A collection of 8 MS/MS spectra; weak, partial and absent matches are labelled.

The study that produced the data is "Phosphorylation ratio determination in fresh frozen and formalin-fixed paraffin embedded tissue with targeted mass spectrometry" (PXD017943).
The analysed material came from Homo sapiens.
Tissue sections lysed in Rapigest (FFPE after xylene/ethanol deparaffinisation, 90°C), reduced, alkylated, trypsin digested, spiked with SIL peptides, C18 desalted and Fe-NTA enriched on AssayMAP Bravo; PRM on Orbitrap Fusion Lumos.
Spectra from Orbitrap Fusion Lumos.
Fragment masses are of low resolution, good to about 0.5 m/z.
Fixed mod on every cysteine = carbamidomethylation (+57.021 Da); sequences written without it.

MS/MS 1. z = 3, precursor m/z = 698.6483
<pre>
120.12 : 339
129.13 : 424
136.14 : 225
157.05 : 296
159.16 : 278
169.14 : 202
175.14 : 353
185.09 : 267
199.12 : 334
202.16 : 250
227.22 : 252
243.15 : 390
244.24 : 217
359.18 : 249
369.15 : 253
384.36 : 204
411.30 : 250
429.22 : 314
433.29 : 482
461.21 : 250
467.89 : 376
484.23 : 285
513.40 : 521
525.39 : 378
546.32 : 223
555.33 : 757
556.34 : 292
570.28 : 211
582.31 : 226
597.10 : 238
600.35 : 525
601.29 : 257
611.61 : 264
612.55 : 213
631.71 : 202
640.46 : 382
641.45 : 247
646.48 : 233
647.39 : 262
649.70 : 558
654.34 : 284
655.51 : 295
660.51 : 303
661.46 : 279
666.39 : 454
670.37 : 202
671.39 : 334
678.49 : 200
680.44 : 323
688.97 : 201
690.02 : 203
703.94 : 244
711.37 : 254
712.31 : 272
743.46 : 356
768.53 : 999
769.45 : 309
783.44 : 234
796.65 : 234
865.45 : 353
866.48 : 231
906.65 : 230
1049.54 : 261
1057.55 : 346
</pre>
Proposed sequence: NSTGGTSVGWDS[Phospho]PPASPLQR (90%)
Monoisotopic mass: 2092.9215 Da
Precursor error: +0.7 ppm
Bonds covered: 7 of 19
From protein: Alpha-1-syntrophin (SNTA1, Q13424)
Protein positions: 178-197
Fragment ions:
- 175.14: y1+
- 513.40: y4+
- 600.35: y5+
- 671.39: y6+
- 768.53: y7+
- 865.45: y8+
- 433.29: y8++
- 202.16: b2+
- 712.31: b14++
- 582.31: y5-H2O+
- 654.34: y6-NH3+
- 467.89: y9-H3PO4++
- 1049.54: y10-H3PO4+
- 525.39: y10-H3PO4++
- 185.09: b2-NH3+
- 666.39: prec-H3PO4+++
- 159.16: immonium W
- 601.29: y5+ isotope
- 769.45: y7+ isotope
- 866.48: y8+ isotope

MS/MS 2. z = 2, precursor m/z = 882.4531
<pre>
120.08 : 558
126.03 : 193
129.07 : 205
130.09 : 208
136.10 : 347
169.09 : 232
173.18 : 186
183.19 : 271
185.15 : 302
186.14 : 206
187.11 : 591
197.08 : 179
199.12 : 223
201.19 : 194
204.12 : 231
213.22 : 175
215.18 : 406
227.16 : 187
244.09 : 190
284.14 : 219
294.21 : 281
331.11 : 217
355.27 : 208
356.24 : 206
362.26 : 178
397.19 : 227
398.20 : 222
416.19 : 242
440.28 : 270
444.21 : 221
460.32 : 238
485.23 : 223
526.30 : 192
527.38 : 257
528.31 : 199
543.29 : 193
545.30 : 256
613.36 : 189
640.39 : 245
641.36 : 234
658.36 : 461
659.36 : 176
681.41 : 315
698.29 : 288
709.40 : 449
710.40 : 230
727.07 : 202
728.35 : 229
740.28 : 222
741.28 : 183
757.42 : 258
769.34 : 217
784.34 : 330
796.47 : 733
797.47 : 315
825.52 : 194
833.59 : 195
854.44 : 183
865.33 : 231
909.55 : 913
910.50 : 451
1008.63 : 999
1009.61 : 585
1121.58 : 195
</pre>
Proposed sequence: TLFS[Phospho]NIVLSGGSTLFK (98%)
Monoisotopic mass: 1762.8907 Da
Precursor error: +0.6 ppm
Bonds covered: 8 of 15
From protein: Alpha-centractin (ACTR1A, P61163)
Protein positions: 293-308
Fragment ions:
- 294.21: y2+
- 709.40: y7+
- 796.47: y8+
- 909.55: y9+
- 1008.63: y10+
- 1121.58: y11+
- 215.18: b2+
- 362.26: b3+
- 129.07: y1-H2O+
- 130.09: y1-NH3+
- 197.08: b2-H2O+
- 545.30: b5-H3PO4+
- 658.36: b6-H3PO4+
- 757.42: b7-H3PO4+
- 187.11: a2+
- 728.35: a6+
- 833.59: prec-H3PO4++
- 120.08: immonium F
- 659.36: b6-H3PO4+ isotope
- 710.40: y7+ isotope
- 797.47: y8+ isotope
- 910.50: y9+ isotope
- 1009.61: y10+ isotope

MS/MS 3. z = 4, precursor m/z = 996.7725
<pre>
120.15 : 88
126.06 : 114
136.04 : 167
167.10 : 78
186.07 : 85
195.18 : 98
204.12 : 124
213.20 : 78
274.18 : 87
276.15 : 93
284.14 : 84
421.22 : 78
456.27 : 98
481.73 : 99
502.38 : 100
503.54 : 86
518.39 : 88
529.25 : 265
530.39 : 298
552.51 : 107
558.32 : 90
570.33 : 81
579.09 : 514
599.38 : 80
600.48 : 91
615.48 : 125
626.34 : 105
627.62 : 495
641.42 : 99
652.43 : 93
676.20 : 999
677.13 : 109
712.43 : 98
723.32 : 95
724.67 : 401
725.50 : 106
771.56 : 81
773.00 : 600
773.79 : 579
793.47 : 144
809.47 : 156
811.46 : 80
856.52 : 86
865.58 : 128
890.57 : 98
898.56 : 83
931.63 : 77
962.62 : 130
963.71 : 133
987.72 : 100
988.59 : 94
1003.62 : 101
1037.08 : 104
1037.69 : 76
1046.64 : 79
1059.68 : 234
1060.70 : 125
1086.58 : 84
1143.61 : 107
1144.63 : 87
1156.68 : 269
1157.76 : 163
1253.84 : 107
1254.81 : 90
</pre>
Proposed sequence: none found

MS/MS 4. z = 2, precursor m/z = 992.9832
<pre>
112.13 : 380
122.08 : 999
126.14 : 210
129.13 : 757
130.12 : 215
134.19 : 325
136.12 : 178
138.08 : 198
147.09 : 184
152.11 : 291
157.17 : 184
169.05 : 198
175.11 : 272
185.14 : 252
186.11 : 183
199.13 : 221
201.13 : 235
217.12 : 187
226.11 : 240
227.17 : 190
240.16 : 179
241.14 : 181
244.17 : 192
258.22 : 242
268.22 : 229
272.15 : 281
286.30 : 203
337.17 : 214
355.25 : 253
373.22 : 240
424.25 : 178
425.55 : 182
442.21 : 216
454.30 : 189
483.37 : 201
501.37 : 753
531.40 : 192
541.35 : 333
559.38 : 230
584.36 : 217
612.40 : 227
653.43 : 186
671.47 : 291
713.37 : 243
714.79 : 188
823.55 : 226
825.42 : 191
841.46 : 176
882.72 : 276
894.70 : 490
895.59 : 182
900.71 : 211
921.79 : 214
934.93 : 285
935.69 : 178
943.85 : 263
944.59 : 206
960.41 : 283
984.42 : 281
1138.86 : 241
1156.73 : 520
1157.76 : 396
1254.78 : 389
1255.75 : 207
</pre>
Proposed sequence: SPTSSVATPSSTIST[Phospho]PTKR (90%)
Monoisotopic mass: 1983.9514 Da
Precursor error: +0.2 ppm
Bonds covered: 7 of 18
From protein: Connector enhancer of kinase suppressor of ras 2 (CNKSR2, Q8WXI2)
Protein positions: 325-343
Fragment ions:
- 175.11: y1+
- 501.37: y4+
- 882.72: y7+
- 1254.78: y11+
- 185.14: b2+
- 373.22: b4+
- 559.38: b6+
- 483.37: y4-H2O+
- 584.36: y5-H3PO4+
- 671.47: y6-H3PO4+
- 1156.73: y11-H3PO4+
- 268.22: b3-H2O+
- 355.25: b4-H2O+
- 442.21: b5-H2O+
- 541.35: b6-H2O+
- 612.40: b7-H2O+
- 713.37: b8-H2O+
- 258.22: a3+
- 531.40: a6+
- 157.17: a2+ or y1-H2O+
- 286.30: b3+ or y2-NH3+
- 1255.75: y11+ isotope

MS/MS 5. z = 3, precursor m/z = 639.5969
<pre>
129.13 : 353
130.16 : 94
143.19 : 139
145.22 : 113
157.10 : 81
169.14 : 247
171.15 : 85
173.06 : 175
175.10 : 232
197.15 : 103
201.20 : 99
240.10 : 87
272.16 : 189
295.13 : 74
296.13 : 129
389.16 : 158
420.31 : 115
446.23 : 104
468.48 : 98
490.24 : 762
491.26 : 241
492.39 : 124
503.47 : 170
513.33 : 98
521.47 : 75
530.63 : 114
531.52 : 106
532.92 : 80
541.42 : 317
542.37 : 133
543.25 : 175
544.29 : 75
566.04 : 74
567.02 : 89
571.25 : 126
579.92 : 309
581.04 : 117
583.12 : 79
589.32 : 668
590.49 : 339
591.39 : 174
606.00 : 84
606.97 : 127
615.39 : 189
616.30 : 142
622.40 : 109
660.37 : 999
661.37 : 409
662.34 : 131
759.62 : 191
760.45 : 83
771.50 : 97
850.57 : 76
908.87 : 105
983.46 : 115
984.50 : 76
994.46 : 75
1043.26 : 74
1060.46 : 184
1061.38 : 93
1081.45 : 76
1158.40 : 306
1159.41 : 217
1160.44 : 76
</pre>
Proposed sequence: TAKDS[Phospho]DDDDDVAVTVDR (85%); alternatively T[Phospho]AKDSDDDDDVAVTVDR (15%)
Monoisotopic mass: 1915.7684 Da
Precursor error: +0.2 ppm
Bonds covered: 10 of 16
From protein: Syntaxin-1A (STX1A, Q16623)
Protein positions: 10-26
Fragment ions for the first candidate:
- 175.10: y1+
- 389.16: y3+
- 490.24: y4+
- 589.32: y5+
- 295.13: y5++
- 660.37: y6+
- 606.00: y16+++
- 173.06: b2+
- 583.12: b5+
- 1043.26: b9+
- 1158.40: b10+
- 579.92: b10++
- 157.10: y1-H2O+
- 272.16: y2-H2O+
- 566.04: b5-NH3+
- 513.33: b9-H2O++
- 1060.46: b10-H3PO4+
- 530.63: b10-H3PO4++
- 606.97: prec-H3PO4+++
- 491.26: y4+ isotope
- 590.49: y5+ isotope
- 661.37: y6+ isotope
- 1061.38: b10-H3PO4+ isotope

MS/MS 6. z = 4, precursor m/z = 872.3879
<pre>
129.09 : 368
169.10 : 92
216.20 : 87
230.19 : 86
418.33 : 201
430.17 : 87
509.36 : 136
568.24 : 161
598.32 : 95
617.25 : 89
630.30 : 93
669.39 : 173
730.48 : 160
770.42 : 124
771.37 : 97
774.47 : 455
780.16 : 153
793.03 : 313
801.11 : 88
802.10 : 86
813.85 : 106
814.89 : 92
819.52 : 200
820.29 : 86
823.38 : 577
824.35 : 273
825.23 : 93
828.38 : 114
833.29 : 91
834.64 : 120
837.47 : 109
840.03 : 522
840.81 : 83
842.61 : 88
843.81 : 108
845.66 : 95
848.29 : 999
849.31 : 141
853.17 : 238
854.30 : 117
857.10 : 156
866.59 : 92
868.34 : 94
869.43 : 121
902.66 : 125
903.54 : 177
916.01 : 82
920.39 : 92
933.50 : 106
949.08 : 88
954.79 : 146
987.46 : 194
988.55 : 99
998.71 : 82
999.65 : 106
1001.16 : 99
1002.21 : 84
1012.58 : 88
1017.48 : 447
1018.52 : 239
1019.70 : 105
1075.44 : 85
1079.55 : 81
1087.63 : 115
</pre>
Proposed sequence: unknown

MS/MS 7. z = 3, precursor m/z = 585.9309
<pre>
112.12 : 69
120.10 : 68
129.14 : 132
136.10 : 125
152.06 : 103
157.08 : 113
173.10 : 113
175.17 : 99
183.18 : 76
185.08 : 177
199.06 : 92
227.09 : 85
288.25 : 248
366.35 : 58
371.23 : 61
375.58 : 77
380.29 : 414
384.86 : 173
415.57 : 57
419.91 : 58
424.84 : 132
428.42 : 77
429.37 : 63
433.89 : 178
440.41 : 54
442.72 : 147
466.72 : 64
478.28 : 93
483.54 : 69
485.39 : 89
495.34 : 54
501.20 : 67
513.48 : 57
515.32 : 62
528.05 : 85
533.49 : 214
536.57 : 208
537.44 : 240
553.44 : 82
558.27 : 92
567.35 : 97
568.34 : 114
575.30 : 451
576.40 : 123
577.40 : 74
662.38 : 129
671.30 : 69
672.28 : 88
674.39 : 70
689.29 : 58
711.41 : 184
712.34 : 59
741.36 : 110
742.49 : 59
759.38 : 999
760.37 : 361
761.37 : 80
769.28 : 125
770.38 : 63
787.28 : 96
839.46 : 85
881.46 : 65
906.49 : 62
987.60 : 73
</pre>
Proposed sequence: TSSKESS[Phospho]PIPSPTSDR (30%); alternatively TS[Phospho]SKESSPIPSPTSDR (20%); alternatively TSSKES[Phospho]SPIPSPTSDR (15%); alternatively TSS[Phospho]KESSPIPSPTSDR (15%)
From protein: Spectrin beta chain, non-erythrocytic 1 (SPTBN1, Q01082)
Protein positions: 2159-2174
Fragment ions for the first candidate:
- 175.17: y1+
- 478.28: y4+
- 575.30: y5+
- 288.25: y5++
- 662.38: y6+
- 759.38: y7+
- 380.29: y7++
- 485.39: y9++
- 787.28: b7+
- 442.72: b8++
- 157.08: y1-H2O+
- 558.27: y5-NH3+
- 515.32: b5-H2O+
- 689.29: b7-H3PO4+
- 769.28: b7-H2O+
- 433.89: b8-H2O++
- 553.44: prec-H3PO4+++
- 576.40: y5+ isotope
- 760.37: y7+ isotope

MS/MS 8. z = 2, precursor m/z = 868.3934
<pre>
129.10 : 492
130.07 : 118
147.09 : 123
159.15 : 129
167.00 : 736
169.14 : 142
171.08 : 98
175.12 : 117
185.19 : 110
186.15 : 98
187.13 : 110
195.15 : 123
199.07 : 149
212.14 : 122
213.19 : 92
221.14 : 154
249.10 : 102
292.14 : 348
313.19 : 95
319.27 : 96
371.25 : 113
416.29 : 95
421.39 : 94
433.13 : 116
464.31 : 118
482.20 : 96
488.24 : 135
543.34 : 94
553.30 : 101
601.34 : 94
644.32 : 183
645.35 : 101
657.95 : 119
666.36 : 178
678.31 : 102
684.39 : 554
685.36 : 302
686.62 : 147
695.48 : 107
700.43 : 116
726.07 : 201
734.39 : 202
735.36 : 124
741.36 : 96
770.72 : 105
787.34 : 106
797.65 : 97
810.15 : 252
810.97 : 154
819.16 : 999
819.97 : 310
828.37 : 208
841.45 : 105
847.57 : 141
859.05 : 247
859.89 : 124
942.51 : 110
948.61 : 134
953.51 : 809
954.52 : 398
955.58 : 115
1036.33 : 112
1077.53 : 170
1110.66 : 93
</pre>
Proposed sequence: TFTT[Phospho]QETITNAETAK (50%); alternatively TFT[Phospho]TQETITNAETAK (45%)
From protein: Glucose-6-phosphate isomerase (GPI, P06744)
Protein positions: 212-226
Fragment ions for the first candidate:
- 147.09: y1+
- 319.27: y3+
- 734.39: y7+
- 847.57: y8+
- 948.61: y9+
- 1077.53: y10+
- 249.10: b2+
- 129.10: y1-H2O+
- 433.13: b4-H3PO4+
- 221.14: a2+
- 819.16: prec-H3PO4++
- 735.36: y7+ isotope